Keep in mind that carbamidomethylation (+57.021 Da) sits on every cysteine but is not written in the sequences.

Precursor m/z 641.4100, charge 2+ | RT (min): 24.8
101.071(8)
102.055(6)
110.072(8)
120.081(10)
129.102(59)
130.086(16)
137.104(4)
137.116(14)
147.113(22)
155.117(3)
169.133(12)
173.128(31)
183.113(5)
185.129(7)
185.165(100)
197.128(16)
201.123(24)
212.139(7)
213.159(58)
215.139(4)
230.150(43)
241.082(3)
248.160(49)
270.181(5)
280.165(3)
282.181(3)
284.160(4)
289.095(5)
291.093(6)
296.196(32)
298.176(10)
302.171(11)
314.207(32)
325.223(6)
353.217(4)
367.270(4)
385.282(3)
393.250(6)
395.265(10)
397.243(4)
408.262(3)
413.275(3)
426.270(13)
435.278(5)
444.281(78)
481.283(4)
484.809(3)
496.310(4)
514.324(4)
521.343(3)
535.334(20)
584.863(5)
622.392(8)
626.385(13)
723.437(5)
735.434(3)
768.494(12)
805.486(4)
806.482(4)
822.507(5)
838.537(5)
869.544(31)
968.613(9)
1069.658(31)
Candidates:
1. LVTVTKPVPVTK (confidence 0.99)
Formula: C60H108N14O16
Error: -1.0 ppm
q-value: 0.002
Protein match: Zinc finger protein 512B (ZNF512B, Q96KM6)
Residues: 281-292
Species: Homo sapiens
Order not shown by the fragments: K6-V8, P9-V10
Peak identities: y1-H2O 129.102, y1-NH3 130.086, y1 147.113, int(PV-CO) 169.133, int(VT-CO) 173.128, int(VT-H2O) 183.113, a2 185.165, int(PV) 197.128, int(VT) 201.123, b2 213.159, y2-H2O 230.150, y2 248.160, int(PVT-H2O) 280.165, int(TVT-H2O) 284.160, b3-H2O 296.196, int(PVT) 298.176, int(TVT) 302.171, b3 314.207, int(KPV) 325.223, a4 385.282, int(PVPV) 393.250, b4-H2O 395.265, int(VPVT) 397.243, b4 413.275, y4-H2O 426.270, y8^2 435.278, y4 444.281, y9^2 484.809, b5-H2O 496.310, b5 514.324, y10^2 535.334, y11^2 584.863, y6-H2O 622.392, y7 768.494, b8 838.537, y8 869.544, y9 968.613, y10 1069.658

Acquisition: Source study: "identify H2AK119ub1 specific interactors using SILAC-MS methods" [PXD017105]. Organism: Homo sapiens. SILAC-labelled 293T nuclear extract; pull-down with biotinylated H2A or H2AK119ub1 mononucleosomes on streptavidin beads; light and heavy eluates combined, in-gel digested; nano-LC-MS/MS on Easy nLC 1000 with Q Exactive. Conditions of this sample: strain: HEK293T; material: nuclear extract pull-down; extract: mononucleosome pull-down, in-gel digest; bait: H2AK119ub1 mononucleosome and unmodified H2A mononucleosome mixed. Digestion enzyme: trypsin. MS instrument: Q Exactive | fragmentation: HCD.